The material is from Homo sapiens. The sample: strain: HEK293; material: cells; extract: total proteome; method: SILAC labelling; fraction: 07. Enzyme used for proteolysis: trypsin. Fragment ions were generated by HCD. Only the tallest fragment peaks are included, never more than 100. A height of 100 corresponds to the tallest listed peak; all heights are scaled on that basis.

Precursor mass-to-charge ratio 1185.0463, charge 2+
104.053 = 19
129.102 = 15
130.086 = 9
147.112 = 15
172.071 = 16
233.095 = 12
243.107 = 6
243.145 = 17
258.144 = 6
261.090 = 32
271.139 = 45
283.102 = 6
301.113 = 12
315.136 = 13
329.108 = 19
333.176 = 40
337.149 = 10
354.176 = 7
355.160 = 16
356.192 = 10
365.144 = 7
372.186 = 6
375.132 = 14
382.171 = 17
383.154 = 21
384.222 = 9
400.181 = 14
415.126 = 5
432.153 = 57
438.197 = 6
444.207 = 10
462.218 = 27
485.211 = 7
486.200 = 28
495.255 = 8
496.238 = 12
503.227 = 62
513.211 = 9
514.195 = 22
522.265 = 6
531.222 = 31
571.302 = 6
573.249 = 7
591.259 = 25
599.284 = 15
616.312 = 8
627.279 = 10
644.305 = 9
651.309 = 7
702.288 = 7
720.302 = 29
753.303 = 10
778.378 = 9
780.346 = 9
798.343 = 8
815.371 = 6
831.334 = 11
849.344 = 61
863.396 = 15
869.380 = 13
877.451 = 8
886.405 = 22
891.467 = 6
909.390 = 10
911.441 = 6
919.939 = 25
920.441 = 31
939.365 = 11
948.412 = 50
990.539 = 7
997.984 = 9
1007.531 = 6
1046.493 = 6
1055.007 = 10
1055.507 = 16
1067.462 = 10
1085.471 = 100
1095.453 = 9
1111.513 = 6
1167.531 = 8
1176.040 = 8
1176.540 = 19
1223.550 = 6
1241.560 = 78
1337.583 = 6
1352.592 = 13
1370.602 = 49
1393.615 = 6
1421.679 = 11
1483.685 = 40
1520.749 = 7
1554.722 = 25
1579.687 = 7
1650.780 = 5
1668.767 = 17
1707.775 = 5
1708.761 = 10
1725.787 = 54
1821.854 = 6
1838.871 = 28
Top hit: MENGVLGNALEGVHVEEEEGEK 99%
Mods: none
Monoisotopic mass: 2368.0853 Da
Residues the ladder does not order: M1-E2, G12-V13, G20-E21
Interpreted peaks: 104.053 [immonium M], 129.102 [y1-H2O], 130.086 [y1-NH3], 147.112 [y1], 172.071 [internal NG], 233.095 [a2], 243.107 [internal GNA], 258.144 [y2-H2O], 261.090 [b2], 271.139 [internal NGV], 283.102 [internal ENG-H2O], 301.113 [internal ENG], 333.176 [y3], 356.192 [internal LGNA], 375.132 [b3], 384.222 [internal NGVL], 400.181 [internal ENGV], 415.126 [b4-NH3], 432.153 [b4], 444.207 [y4-H2O], 462.218 [y4], 503.227 [a5], 513.211 [b5-H2O], 514.195 [b5-NH3], 531.222 [b5], 573.249 [y5-H2O], 591.259 [y5], 616.312 [a6], 627.279 [b6-NH3], 644.305 [b6], 702.288 [y6-H2O], 720.302 [y6], 798.343 [b8-NH3], 815.371 [b8], 831.334 [y7-H2O], 849.344 [y7], 863.396 [y16^2], 869.380 [b9-NH3], 886.405 [b9], 919.939 [y17^2], 920.441 [y17^2 iso1], 948.412 [y8], 997.984 [y19^2], 1046.493 [y20-NH3^2], 1055.007 [y20^2], 1055.507 [y20^2 iso1], 1067.462 [y9-H2O], 1085.471 [y9], 1111.513 [b11-NH3], 1176.040 [precursor-H2O^2], 1176.540 [precursor-NH3^2], 1223.550 [y11-H2O], 1241.560 [y11], 1352.592 [y12-H2O], 1370.602 [y12], 1421.679 [b14], 1483.685 [y13], 1520.749 [b15], 1554.722 [y14], 1668.767 [y15], 1707.775 [y16-H2O], 1708.761 [y16-NH3], 1725.787 [y16], 1821.854 [y17-NH3], 1838.871 [y17]